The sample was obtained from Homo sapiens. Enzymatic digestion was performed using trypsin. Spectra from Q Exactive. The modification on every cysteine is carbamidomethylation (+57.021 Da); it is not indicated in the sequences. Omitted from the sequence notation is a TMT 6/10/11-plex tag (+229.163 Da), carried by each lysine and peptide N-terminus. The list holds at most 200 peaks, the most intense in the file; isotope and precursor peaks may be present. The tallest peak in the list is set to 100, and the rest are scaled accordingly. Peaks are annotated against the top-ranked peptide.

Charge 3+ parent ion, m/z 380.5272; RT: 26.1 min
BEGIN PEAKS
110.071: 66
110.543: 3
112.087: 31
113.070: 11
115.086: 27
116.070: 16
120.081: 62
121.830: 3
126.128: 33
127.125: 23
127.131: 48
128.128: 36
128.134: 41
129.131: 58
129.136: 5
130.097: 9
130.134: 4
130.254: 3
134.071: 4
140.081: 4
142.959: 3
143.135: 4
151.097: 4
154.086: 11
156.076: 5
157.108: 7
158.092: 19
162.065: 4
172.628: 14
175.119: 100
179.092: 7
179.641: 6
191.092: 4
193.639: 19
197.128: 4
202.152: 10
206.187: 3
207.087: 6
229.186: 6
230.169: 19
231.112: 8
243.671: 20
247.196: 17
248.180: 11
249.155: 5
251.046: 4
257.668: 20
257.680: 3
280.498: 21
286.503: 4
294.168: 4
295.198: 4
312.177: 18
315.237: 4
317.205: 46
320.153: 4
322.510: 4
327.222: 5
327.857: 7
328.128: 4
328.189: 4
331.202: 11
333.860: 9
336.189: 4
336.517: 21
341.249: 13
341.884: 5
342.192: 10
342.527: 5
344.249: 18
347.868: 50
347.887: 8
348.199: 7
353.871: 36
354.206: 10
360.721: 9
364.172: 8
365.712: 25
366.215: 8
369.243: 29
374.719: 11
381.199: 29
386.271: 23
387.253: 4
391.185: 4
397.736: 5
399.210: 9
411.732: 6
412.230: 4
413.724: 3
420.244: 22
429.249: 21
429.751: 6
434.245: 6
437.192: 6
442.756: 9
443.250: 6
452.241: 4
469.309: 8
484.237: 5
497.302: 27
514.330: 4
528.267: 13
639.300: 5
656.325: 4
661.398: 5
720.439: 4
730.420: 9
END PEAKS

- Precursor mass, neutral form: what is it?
  Take the m/z, subtract 1.00728, multiply what remains by 3, and you get 1138.560 Da.

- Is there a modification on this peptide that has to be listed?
  Yes, modified as follows: phosphorylation on Y4.

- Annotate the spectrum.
  110.071 -> imm H, 112.087 -> imm R-NH3, 126.128 -> reporter, 127.125 -> reporter, 127.131 -> reporter, 128.128 -> reporter, 128.134 -> reporter, 129.131 -> reporter, 129.136 -> reporter, 130.134 -> reporter, 157.108 -> y_1-H2O+, 158.092 -> y_1-NH3+, 175.119 -> y_1+, 193.639 -> b_1++, 230.169 -> intact tag, 249.155 -> b_3-NH3++, 257.668 -> b_3++, 294.168 -> y_2-H2O+, 312.177 -> y_2+, 347.868 -> p-H3PO4+++, 348.199 -> p-H3PO4+++ isotope, 386.271 -> b_1+, 497.302 -> b_3-NH3+, 514.330 -> b_3+

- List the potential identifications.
  1) RAGY(ph)AHR: probable, 85%
2) anything else: outside chance, 15%

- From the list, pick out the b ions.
  b1 and b3.

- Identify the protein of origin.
  Unconventional myosin-Ia (MYO1A, Q9UBC5), residues 622 to 628.